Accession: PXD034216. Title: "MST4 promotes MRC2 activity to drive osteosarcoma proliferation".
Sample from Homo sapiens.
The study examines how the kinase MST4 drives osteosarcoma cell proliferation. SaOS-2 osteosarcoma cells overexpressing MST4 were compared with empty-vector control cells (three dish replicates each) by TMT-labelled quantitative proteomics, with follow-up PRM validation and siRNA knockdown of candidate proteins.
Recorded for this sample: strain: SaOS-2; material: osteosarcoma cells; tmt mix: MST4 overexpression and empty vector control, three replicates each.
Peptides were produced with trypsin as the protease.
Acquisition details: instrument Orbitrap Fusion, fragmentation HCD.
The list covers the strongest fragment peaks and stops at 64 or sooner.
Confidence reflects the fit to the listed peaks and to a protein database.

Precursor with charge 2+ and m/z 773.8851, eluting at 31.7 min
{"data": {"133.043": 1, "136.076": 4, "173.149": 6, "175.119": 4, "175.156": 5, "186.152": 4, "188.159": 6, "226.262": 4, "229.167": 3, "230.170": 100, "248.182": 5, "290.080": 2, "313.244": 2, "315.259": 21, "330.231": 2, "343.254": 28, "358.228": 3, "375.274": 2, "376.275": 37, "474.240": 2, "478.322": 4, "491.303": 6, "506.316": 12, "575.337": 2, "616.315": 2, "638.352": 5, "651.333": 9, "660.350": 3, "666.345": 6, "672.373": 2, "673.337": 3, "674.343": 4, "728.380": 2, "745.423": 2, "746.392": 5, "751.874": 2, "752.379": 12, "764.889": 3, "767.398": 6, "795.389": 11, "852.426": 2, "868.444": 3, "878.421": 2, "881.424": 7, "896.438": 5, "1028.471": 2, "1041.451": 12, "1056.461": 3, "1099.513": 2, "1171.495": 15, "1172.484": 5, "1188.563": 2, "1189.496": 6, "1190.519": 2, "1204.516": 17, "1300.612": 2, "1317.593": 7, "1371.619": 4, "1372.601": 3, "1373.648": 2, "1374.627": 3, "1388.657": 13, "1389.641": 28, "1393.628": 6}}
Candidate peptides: {"(+229.16)-LYC(+57.02)ETC(+57.02)DK(+229.16)": 0.99}
Monoisotopic mass: 1545.7573 Da
Matched intensity: 67%
Cleavages seen: 7 of 7
Protein's organism: Homo sapiens
Residues the ladder does not order: none
Peak annotations: 133.043 [immonium C(cam)]; 136.076 [immonium Y]; 230.170 [tag ion]; 290.080 [internal-C(+57.02)E]; 315.259 [a1]; 343.254 [b1]; 376.275 [y1]; 478.322 [a2]; 491.303 [y2]; 506.316 [b2]; 638.352 [a3]; 651.333 [y3]; 666.345 [b3]; 752.379 [y4]; 767.398 [a4]; 795.389 [b4]; 868.444 [a5]; 878.421 [b5-H2O]; 881.424 [y5]; 896.438 [b5]; 1028.471 [a6]; 1041.451 [y6]; 1056.461 [b6]; 1171.495 [b7]; 1204.516 [y7]